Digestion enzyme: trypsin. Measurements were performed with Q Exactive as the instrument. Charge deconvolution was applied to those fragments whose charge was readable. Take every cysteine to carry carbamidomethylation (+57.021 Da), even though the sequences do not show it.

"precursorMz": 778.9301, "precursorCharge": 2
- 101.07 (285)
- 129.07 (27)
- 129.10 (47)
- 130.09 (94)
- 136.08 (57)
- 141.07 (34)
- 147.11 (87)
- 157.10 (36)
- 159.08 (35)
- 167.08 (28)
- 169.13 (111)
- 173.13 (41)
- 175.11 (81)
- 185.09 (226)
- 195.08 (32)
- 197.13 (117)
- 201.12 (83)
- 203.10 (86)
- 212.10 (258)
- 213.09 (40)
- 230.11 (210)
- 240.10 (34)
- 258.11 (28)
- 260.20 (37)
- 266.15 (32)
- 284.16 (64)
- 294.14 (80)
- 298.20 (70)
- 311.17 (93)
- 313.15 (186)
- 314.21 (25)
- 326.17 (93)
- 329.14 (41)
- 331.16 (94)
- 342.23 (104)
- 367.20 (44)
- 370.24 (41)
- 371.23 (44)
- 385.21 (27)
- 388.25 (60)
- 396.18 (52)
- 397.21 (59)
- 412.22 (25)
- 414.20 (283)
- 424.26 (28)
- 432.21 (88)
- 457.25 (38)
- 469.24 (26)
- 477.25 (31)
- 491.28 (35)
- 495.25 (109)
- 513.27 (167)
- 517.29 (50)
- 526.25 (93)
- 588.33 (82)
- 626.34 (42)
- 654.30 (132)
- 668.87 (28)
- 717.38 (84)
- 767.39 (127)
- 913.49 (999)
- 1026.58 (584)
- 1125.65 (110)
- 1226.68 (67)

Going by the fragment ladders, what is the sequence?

With a charge of 2+, the precursor at m/z 778.9301 amounts to 1555.846 Da as a neutral molecule.

y series from the C-terminal end, starting value H2O + H+ (19.018):
y1 147.11: +128.09 = K
y2 260.20: +113.09 = L/I
y3 388.25: +128.05 = Q
y4 517.29: +129.04 = E
y5 588.33: +71.04 = A
y6 717.38: +129.05 = E
y8 913.49: +196.11 = a gap that fits P + V (order open)
y9 1026.58: +113.09 = L/I
y10 1125.65: +99.07 = V
From the last y ion to the whole peptide (MH+): 431.20 = residues not identified by this step

b series, N-terminal end first, starting from the mass of a proton (1.007):
b2 203.10: +202.09 = a gap that fits A + M, or T + T (order open)
b3 331.16: +128.06 = Q
b4 432.21: +101.05 = T

Sequence with mass gaps: <202.09>QTVL<196.11>EAEQLK. I and L are not distinguished.

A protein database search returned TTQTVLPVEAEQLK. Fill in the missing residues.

202.09 = TT (calculated 202.095)
196.11 = PV (calculated 196.121)
Peptide mass: 1555.846 Da (calculated).

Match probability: 99%
Fragment matches:
mz,ion
147.11,y(1)
260.20,y(2)
388.25,y(3)
517.29,y(4)
588.33,y(5)
717.38,y(6)
913.49,y(8)
457.25,y(8)++
1026.58,y(9)
1125.65,y(10)
1226.68,y(11)
203.10,b(2)
331.16,b(3)
432.21,b(4)
129.10,y(1)-H2O
130.09,y(1)-NH3
370.24,y(3)-H2O
371.23,y(3)-NH3
668.87,y(12)-H2O++
185.09,b(2)-H2O
313.15,b(3)-H2O
414.20,b(4)-H2O
513.27,b(5)-H2O
626.34,b(6)-H2O
175.11,a(2)
169.13,int PV-CO
173.13,int TV-CO
197.13,int PV
201.12,int TV
212.10,int TQ-H2O
230.11,int TQ
240.10,int EQ-H2O
258.11,int EQ
314.21,int TVL
326.17,int PVE
329.14,int AEQ
397.21,int PVEA
526.25,int PVEAE
654.30,int PVEAEQ
101.07,immonium Q